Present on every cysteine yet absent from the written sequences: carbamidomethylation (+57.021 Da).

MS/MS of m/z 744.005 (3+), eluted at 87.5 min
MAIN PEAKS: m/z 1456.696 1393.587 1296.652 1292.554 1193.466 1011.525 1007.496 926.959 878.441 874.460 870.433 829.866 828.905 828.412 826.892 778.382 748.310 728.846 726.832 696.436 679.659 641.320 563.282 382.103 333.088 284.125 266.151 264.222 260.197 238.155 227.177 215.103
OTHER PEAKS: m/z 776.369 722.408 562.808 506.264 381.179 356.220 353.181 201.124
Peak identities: 260.197 = y2; 826.892 = y14^2; 382.103 = b3; 726.832 = y12^2; 215.103 = b2; 870.433 = y7; 333.088 = int(CGD); 1007.496 = y8; 284.125 = b3-98; 776.369 = y13^2; 381.179 = b4-98
Peptide matches:
1. VDS(+79.97)PVTVCGDIHGQFYDLK 0.99
Modifications: phosphorylation on S3 | Calculated mass: 2228.9813 Da | Cleavages seen: 8 of 18 | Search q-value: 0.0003 | Protein match: Serine/threonine-protein phosphatase 4 catalytic subunit (PPP4C, P60510) | Position in protein: 45-63 | Organism: Homo sapiens | Neutral mass: 2228.993 Da

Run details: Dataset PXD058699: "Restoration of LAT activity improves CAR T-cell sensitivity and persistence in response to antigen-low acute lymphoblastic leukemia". The sample is from Homo sapiens. The sample: strain: Jurkat (CD22BBz CAR clone) co-incubated with NALM6; material: cells; time: 15 min co-incubation; extract: phosphopeptides (TiO2 and Fe-NTA enrichment); fraction: high pH fraction 11. Proteolysis: trypsin. Tandem mass spectra were obtained on Q Exactive HF-X by means of HCD fragmentation.